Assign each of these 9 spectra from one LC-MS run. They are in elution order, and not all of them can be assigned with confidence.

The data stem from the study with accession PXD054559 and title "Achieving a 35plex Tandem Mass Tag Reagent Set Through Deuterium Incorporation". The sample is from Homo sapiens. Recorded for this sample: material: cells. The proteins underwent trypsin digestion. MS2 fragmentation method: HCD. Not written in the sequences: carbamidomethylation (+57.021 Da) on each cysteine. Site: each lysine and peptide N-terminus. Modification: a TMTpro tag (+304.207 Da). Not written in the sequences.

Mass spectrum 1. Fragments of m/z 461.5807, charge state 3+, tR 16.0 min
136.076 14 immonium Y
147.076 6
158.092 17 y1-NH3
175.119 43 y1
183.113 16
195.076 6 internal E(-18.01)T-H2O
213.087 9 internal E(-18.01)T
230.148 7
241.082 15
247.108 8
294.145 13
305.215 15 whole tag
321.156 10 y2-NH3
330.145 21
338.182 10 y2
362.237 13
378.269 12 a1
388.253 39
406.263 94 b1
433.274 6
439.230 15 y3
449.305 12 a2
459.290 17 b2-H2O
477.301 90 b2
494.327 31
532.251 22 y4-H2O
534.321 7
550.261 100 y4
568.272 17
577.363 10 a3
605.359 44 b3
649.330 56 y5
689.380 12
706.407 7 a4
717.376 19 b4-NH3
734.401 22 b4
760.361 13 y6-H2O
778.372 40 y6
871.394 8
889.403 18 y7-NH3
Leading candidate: TAQEVE(-18.01)TYR (85%)
Mass error: +2.9 ppm | Backbone bonds with an ion: 8 of 8 | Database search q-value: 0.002

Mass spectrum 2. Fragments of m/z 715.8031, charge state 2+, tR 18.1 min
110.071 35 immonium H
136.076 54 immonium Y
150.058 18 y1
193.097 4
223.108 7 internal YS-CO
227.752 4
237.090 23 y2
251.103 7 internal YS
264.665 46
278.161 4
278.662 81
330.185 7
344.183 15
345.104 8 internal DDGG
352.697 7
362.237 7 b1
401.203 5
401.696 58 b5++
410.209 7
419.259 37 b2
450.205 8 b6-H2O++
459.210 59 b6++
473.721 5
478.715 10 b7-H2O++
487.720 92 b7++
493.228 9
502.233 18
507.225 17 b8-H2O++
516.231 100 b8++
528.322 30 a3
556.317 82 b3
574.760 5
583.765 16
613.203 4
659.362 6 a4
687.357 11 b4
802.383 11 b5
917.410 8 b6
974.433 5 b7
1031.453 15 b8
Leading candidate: GGHMDDGGYSM (99%)
Mass error: -0.7 ppm | Backbone bonds with an ion: 10 of 10 | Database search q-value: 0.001

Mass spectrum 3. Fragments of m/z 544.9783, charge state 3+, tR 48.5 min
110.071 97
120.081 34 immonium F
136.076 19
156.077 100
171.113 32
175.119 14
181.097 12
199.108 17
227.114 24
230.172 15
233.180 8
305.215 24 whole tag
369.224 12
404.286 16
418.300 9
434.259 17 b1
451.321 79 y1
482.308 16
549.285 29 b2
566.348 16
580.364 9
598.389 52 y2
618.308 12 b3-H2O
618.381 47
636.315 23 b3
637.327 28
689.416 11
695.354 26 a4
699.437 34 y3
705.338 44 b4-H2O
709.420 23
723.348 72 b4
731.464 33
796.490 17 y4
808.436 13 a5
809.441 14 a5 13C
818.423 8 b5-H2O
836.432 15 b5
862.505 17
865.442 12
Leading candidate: EDSSLPTFK as its M+1 isotope (99%)
Backbone bonds with an ion: 8 of 8 | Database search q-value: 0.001

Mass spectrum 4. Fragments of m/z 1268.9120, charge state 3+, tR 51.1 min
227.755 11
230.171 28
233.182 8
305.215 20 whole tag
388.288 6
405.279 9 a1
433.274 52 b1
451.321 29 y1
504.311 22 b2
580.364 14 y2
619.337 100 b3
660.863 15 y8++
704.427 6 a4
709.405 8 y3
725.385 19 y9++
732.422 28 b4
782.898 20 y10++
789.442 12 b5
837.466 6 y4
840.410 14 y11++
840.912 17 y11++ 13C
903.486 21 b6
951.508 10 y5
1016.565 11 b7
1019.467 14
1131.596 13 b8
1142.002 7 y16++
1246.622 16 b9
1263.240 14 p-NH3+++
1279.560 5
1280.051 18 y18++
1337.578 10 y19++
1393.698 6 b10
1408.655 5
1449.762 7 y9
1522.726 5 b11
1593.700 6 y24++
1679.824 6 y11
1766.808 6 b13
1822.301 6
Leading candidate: QADIGNLDDFEEDN(+0.98)EDDDENRVNQEEK (65%) or QADIGNLDDFEEDNEDDDENRVNQEEK as its M+1 isotope (30%)

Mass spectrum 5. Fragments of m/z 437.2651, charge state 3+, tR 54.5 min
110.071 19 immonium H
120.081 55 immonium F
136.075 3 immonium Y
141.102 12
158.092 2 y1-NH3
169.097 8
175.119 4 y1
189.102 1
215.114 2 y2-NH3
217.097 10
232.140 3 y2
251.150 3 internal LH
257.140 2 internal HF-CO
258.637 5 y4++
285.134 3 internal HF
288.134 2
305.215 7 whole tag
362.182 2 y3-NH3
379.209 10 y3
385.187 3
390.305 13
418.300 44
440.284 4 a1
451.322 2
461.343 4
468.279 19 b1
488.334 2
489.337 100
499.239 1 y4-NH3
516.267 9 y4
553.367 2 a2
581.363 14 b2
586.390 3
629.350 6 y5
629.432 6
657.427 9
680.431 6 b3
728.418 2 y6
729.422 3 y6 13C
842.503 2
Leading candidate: YIVLHFGR as its M+1 isotope (99%)
Backbone bonds with an ion: 7 of 7 | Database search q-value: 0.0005

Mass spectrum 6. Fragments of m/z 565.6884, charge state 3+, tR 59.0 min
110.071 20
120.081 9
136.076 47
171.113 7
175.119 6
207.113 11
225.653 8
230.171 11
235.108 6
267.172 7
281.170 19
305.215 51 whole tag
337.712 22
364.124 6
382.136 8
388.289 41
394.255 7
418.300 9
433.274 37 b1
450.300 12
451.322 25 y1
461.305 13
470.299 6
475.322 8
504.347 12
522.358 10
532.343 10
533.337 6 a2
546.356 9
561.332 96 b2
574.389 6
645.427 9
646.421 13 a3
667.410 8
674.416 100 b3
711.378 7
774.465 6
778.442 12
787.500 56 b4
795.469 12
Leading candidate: QQLLRAATGK as its M+1 isotope (90%)
Backbone bonds with an ion: 5 of 9 | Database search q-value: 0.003

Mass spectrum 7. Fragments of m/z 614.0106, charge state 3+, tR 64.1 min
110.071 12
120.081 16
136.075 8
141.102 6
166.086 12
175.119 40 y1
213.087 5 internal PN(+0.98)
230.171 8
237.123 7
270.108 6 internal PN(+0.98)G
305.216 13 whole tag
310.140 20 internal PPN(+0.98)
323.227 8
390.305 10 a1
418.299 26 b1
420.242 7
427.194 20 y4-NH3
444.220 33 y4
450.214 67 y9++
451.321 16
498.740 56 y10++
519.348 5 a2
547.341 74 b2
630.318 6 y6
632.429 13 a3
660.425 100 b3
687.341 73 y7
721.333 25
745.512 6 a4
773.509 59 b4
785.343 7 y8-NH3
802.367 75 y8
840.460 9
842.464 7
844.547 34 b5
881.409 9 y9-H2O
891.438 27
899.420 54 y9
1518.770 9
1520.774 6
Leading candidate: IEILAPPN(+0.98)GSVPGDR (99%)
Mass error: +2.0 ppm | Backbone bonds with an ion: 11 of 14 | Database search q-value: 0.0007

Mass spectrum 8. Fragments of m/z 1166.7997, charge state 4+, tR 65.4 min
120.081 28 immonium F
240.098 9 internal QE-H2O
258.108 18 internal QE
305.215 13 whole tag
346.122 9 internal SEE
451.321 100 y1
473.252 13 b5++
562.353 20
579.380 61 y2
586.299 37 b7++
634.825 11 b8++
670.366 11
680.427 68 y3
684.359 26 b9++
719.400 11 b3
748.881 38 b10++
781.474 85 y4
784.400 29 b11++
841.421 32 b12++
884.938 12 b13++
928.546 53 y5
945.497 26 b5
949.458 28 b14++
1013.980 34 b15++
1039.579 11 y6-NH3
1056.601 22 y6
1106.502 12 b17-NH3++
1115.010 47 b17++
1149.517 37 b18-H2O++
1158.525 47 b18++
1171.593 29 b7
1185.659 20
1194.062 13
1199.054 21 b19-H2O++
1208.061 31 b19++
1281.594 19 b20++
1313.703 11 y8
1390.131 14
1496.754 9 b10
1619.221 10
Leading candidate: EREPEPEPVEANSEESDSVFSEN(+0.98)TEDLQEQFTTQK (55%) or EREPEPEPVEANSEESDSVFSENTEDLQEQFTTQK as its M+1 isotope (30%)

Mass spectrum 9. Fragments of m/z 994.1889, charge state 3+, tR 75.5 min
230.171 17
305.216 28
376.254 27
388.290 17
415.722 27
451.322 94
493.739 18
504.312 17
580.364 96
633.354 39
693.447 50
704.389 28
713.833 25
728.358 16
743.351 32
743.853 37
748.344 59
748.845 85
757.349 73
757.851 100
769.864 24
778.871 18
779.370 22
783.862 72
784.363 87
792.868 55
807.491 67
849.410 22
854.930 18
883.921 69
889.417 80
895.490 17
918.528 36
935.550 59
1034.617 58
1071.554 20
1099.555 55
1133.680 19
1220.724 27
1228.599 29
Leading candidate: unidentified